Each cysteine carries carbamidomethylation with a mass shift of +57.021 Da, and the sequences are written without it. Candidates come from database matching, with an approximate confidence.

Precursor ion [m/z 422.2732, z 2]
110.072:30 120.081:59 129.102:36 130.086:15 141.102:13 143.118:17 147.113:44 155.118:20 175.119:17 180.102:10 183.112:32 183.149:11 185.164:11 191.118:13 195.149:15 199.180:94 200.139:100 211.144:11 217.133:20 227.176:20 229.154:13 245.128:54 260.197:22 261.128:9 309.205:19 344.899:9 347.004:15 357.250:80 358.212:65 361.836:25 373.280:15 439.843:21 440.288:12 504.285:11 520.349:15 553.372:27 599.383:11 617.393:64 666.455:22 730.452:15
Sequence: LLLM(ox)PLK (0.99)
Formula: C40H74N8O9S | Calculated monoisotopic mass: 842.5299 Da | Precursor error: +2.2 ppm | Matched intensity: 37% | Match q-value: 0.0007 | Precursor neutral mass: 842.532 Da
Fragment matches:
129.102 → y1-H2O
130.086 → y1-NH3
147.113 → y1
199.180 → a2
227.176 → b2
260.197 → y2
357.250 → y3
440.288 → y4-CH4SO
504.285 → y4
520.349 → b5-CH4SO
553.372 → y5-CH4SO
666.455 → y6-CH4SO
730.452 → y6

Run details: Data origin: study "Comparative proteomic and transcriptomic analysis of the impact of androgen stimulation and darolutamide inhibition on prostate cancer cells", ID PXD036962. Source species: Homo sapiens. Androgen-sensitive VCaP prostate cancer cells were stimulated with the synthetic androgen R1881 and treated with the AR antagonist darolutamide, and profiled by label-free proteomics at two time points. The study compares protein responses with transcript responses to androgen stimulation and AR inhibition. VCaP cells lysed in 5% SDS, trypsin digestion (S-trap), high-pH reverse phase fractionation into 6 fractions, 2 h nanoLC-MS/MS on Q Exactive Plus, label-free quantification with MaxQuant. Sample details: strain: VCaP; material: prostate cancer cell line. The proteins were cleaved with trypsin. The instrument was Q Exactive Plus, and the fragmentation method was HCD.